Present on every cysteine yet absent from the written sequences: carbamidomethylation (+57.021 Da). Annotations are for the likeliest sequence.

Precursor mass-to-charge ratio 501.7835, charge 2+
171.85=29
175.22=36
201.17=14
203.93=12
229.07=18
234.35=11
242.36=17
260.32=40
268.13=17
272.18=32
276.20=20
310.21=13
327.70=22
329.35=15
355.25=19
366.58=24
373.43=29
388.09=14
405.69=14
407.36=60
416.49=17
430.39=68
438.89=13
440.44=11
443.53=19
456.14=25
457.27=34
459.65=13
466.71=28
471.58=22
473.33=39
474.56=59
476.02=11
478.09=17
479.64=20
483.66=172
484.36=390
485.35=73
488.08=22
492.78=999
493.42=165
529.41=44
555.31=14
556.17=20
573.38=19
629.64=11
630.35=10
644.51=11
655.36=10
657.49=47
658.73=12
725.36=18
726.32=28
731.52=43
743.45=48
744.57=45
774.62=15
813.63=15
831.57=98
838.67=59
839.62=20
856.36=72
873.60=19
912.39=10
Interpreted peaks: y2 at 260.32 | y3 at 373.43 | y4 at 430.39 | b5-NH3 at 457.27 | y9(2+) at 473.33 | precursor-H2O(2+) at 492.78 | y5 at 529.41 | y6 at 657.49 | b8-NH3 at 726.32 | b8 at 743.45 | y8 at 831.57 | b9-H2O at 838.67
First choice: GNSSQVGLIK
Confidence: confident, 99%
Calculated monoisotopic mass: 1001.5506 Da | Bond coverage: 7 of 9 | Measured neutral mass: 1001.552 Da

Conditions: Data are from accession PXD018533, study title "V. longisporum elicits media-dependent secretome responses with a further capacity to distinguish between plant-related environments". Source species: Verticillium longisporum. Sample details: strain: Vl43; material: culture supernatant (exoproteome); medium: simulated xylem medium; time: 4 days in test medium after 4 days pre-culture. Proteins were proteolysed with trypsin. Mass spectrometer LTQ Orbitrap Velos, fragmentation CID. MS2 resolution: low (0.5 m/z tolerance).